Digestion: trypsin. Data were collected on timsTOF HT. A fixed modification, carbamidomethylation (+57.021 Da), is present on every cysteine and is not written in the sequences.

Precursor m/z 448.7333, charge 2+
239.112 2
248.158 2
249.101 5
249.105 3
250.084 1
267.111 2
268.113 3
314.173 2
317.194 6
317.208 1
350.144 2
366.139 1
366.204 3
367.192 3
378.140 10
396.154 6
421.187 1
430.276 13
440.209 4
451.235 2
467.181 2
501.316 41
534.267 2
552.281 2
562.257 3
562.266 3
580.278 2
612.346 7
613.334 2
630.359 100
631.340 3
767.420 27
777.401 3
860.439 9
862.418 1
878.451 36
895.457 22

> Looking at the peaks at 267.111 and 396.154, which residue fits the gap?
The two peaks differ by 129.043; this matches glutamate (E), residue mass 129.043.

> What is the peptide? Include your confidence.
EHEALAAR (confidence 99%)

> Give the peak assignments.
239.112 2 a2
248.158 2 unknown
249.101 5 b2-H2O
249.105 3 unknown
250.084 1 unknown
267.111 2 b2
268.113 3 unknown
314.173 2 internal EAL
317.194 6 y3
317.208 1 unknown
350.144 2 unknown
366.139 1 unknown
366.204 3 unknown
367.192 3 unknown
378.140 10 b3-H2O
396.154 6 b3
421.187 1 unknown
430.276 13 y4
440.209 4 unknown
451.235 2 internal HEAL
467.181 2 unknown
501.316 41 y5
534.267 2 unknown
552.281 2 a5
562.257 3 unknown
562.266 3 b5-H2O
580.278 2 b5
612.346 7 y6-H2O
613.334 2 y6-NH3
630.359 100 y6
631.340 3 unknown
767.420 27 y7
777.401 3 unknown
860.439 9 unknown
862.418 1 unknown
878.451 36 unknown
895.457 22 unknown

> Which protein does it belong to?
Uncharacterized protein (A0A6M4B7S3, Pseudomonas phage), residues 35 to 42.

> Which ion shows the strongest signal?
Identity of m/z 630.359: y6 - the last 6 residues (EALAAR), charge 1+.